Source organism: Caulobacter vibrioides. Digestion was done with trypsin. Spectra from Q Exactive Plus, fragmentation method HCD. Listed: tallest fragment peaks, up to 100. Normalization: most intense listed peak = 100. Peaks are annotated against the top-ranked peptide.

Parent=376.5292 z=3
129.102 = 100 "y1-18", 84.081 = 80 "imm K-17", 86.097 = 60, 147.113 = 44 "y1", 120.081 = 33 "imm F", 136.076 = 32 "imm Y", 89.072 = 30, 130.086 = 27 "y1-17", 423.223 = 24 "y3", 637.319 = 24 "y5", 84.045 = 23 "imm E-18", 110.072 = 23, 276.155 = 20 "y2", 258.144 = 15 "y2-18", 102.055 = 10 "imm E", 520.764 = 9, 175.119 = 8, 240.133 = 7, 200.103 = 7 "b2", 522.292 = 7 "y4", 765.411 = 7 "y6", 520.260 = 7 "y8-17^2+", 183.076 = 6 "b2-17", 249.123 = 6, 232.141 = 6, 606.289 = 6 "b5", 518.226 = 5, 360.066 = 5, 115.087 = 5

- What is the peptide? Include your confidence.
  AQYKDVFEK
Probability correct: 99%

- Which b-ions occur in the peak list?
  b2 and b5.

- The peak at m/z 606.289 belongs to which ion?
  m/z 606.289 is labelled b5, which refers to the first 5 residues (AQYKD), charge 1+.